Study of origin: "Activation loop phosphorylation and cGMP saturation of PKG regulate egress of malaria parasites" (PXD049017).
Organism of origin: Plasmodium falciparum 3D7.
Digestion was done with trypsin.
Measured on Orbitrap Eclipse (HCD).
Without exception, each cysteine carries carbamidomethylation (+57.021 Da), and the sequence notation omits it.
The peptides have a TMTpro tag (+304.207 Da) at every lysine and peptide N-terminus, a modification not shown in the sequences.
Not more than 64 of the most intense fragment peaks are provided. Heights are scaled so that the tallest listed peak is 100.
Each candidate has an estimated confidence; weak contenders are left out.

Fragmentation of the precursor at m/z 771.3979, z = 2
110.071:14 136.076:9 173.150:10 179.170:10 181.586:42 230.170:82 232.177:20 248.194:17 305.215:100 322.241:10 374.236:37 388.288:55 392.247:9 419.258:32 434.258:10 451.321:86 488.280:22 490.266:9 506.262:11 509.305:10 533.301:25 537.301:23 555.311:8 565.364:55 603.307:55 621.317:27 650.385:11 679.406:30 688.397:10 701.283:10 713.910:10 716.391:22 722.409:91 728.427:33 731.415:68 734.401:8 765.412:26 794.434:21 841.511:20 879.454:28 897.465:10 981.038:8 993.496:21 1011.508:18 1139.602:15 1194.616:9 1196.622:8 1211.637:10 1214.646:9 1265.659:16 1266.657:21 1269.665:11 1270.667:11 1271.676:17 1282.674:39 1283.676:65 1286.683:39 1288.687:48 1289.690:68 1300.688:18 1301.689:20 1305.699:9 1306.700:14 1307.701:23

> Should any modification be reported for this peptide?
Yes. Modification(s): phosphorylation on S2.

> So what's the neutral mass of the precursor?
1540.781 Da = 2 × (m/z − 1.00728).

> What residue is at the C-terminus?
That is lysine (K).

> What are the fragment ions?
| m/z | ion |
|---|---|
| 451.321 | y1 |
| 565.364 | y2 |
| 728.427 | y3 |
| 841.511 | y4 |
| 419.258 | b1 |
| 701.283 | b3 |
| 488.280 | b2-H3PO4 |
| 603.307 | b3-H3PO4 |
| 716.391 | b4-H3PO4 |
| 879.454 | b5-H3PO4 |
| 993.496 | b6-H3PO4 |
| 722.409 | parent-H3PO4²⁺ |
| 136.076 | imm. Y |
| 305.215 | intact tag |

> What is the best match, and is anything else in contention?
NS[+79.9663]DIYNK - almost certain

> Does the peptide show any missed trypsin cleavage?
Zero missed sites.

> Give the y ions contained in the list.
y1, y2, y3 and y4.

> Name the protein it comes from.
Uncharacterized protein (PF3D7_1312800, Q8IEJ4), residues 789 to 795.